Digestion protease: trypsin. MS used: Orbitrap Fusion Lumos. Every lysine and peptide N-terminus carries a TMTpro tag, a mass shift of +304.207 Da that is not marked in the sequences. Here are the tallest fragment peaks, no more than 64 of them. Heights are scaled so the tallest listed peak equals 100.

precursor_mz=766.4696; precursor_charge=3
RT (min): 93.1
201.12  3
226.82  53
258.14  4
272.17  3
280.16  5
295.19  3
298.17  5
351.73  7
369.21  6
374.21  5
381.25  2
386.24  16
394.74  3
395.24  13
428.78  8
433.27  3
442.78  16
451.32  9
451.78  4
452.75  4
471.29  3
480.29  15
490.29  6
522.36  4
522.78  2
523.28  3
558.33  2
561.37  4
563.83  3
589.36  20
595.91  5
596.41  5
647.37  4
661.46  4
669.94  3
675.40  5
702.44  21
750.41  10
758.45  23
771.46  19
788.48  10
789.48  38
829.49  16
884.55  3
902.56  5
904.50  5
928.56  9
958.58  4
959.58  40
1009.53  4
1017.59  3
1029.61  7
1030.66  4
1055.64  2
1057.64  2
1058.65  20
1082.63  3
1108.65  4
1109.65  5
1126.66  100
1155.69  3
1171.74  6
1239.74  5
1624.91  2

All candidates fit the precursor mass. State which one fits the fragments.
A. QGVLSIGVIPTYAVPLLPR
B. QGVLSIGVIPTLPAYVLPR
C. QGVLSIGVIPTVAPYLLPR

Answer: C
Matched b and y ions by option: 15 for A, 15 for B and 17 for C.

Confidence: 0.99
Marked peaks: int. LS = 201.12, int. SIG = 258.14, y(2) = 272.17, int. PTV-H2O = 280.16, int. PTV = 298.17, int. PTVA = 369.21, int. PYL = 374.21, b(1) = 433.27, b(2) = 490.29, a(3) = 561.37, y(10)²⁺ = 563.83, b(3) = 589.36, b(4) = 702.44, y(6) = 758.45, b(5)-H2O = 771.46, b(5) = 789.48, y(7) = 829.49, b(6)-H2O = 884.55, b(6) = 902.56, y(8) = 928.56, b(7) = 959.58, y(9) = 1029.61, a(8) = 1030.66, b(8) = 1058.65, y(10)-H2O = 1108.65, y(10)-H2O M+1 = 1109.65, y(10) = 1126.66, b(9) = 1171.74, y(11) = 1239.74